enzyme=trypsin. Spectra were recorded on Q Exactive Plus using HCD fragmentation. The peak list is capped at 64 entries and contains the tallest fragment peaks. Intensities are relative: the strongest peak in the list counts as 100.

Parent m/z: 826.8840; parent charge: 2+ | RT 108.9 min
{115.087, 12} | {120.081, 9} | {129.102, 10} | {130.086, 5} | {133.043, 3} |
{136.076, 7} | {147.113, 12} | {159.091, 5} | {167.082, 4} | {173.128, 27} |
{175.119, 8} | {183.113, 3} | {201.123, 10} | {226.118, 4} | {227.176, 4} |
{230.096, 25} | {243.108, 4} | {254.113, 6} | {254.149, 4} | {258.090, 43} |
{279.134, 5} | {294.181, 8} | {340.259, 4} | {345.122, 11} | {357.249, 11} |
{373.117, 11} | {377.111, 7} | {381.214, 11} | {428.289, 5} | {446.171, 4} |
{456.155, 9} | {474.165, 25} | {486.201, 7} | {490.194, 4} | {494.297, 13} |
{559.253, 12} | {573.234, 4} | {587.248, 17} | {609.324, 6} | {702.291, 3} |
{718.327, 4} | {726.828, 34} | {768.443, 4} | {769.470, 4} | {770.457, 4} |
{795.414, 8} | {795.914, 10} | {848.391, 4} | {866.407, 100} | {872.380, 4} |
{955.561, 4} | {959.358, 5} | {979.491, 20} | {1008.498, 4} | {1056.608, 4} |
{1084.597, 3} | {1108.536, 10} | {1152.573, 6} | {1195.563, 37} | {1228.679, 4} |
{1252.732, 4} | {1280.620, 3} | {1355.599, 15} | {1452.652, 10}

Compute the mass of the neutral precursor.
1651.753 Da, obtained as 2 × (m/z − 1.00728).

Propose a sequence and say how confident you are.
1. SLPC[+57.0215]SELPC[+57.0215]DLSFK	almost certain

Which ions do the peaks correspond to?
y7 866.41, internal PC[+57.0215] 258.09, y10 1195.56, y12^2 726.83, a2 173.13, internal PC[+57.0215]-28 230.10, internal PC[+57.0215]SE 474.17, y8 979.49, internal PC[+57.0215]SEL 587.25, y11 1355.60, y4 494.30, y1 147.11, y3 381.21, internal PC[+57.0215]S 345.12, internal PC[+57.0215]D 373.12, y1-18 129.10, b2 201.12, y9 1108.54, y12 1452.65, imm F 120.08, y2 294.18, internal LPC[+57.0215]D 486.20, internal C[+57.0215]SE 377.11, y5 609.32, y1-17 130.09, internal PC[+57.0215]DLS 573.23, y7-18 848.39, internal C[+57.0215]SEL 490.19, imm C(cam) 133.04, b2-18 183.11

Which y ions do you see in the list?
y1, y2, y3, y4, y5, y7, y8, y9, y10, y11 and y12.

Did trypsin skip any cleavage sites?
None were missed.

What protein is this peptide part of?
Reticulon-4 (Rtn4, Q99P72), residues 881 to 894.